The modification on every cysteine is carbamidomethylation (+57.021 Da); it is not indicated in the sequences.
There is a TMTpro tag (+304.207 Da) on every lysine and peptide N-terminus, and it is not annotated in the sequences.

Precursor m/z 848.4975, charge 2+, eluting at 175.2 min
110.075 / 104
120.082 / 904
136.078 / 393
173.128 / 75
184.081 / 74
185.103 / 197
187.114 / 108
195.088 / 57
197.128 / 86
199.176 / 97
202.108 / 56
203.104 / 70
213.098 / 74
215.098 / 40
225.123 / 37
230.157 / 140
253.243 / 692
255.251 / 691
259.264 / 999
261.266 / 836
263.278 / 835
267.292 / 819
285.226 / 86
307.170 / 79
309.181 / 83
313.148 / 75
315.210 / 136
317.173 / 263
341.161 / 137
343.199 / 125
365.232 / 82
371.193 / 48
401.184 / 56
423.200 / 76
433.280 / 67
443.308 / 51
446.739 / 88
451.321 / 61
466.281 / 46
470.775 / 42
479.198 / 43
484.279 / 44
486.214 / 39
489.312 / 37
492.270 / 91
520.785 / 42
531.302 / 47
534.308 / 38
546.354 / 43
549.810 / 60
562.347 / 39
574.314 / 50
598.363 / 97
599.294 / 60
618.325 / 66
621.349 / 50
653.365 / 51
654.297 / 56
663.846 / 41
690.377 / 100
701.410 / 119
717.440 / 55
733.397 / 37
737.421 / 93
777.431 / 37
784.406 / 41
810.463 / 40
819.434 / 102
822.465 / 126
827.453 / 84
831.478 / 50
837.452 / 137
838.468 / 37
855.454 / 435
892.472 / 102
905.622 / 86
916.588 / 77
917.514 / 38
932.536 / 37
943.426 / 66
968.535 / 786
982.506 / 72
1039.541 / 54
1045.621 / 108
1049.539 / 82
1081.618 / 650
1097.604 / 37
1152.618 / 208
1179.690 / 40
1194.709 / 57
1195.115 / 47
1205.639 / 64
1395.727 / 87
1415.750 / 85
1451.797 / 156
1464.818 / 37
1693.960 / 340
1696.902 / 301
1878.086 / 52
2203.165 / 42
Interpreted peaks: 433.280 b1 +Q; 621.349 b3 +ST; 855.454 b5 +SF; 968.535 b6 +L; 1081.618 b7 +L; 1194.709 b8 +L; 1451.797 b10 +QE; 484.279 y4-H2O; 690.377 b4-H2O; 837.452 b5-H2O; 827.453 a5; 371.193 LQE internal; 120.082 immonium F
Proposed sequence: QSTSFLLLQEIL 0.95
Mods: only the fixed ones; Theoretical neutral mass: 1694.9779 Da; Error: +1.5 ppm; Matched intensity: 23%; Backbone bonds with an ion: 7 of 11; Termini: one end was not made by the enzyme; Residues whose order the peaks leave open: S2-T3, S4-F5, Q9-E10

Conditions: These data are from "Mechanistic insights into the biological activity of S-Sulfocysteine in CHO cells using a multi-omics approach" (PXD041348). In terms of species, the sample is from Cricetulus griseus. Digestion of the proteins employed trypsin. Mass spectrometer: timsTOF Pro.